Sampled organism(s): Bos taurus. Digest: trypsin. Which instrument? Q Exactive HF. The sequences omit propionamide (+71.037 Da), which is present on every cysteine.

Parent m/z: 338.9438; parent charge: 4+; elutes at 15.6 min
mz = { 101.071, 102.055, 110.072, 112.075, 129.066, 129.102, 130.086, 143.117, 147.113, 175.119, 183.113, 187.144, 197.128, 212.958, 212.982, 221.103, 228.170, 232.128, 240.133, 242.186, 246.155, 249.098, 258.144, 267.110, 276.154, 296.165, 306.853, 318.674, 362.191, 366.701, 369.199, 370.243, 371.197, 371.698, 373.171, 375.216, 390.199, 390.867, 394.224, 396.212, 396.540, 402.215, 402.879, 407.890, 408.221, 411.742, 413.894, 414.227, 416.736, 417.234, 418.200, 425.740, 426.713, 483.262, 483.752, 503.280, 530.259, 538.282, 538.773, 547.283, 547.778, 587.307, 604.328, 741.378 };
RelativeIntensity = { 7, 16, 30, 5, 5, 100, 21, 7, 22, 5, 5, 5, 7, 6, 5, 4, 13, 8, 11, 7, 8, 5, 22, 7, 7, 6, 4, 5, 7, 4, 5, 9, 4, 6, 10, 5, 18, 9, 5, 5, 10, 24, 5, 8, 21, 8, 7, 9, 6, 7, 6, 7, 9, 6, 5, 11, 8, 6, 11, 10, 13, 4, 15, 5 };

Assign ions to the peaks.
[(147.113, "y1 +K"), (276.154, "y2 +E"), (390.199, "y3 +N"), (503.280, "y4 +L"), (604.328, "y5 +T"), (741.378, "y6 +H"), (371.197, "y6 2+"), (413.894, "y10 3+"), (242.186, "b2 +LK"), (370.243, "b3 +Q"), (375.216, "b6 2+ +IEH"), (425.740, "b7 2+ +T"), (129.102, "y1-H2O"), (130.086, "y1-NH3"), (258.144, "y2-H2O"), (373.171, "y3-NH3"), (587.307, "y5-NH3"), (362.191, "y6-H2O 2+"), (426.713, "y7-H2O 2+"), (483.262, "y8-H2O 2+"), (483.752, "y8-NH3 2+"), (547.283, "y9-H2O 2+"), (547.778, "y9-NH3 2+"), (366.701, "b6-NH3 2+"), (416.736, "b7-H2O 2+"), (417.234, "b7-NH3 2+"), (249.098, "EH-H2O internal"), (267.110, "EH internal"), (101.071, "immonium Q"), (102.055, "immonium E"), (110.072, "immonium H"), (414.227, "y10 3+ isotope")]

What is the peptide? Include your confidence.
LKQIEHTLNEK
Match confidence: near certain, 99%

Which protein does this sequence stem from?
cAMP-dependent protein kinase catalytic subunit alpha (PRKACA, P00517), residues 83 to 93 (shared; other genes: 1).

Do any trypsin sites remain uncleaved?
1 altogether: after K2.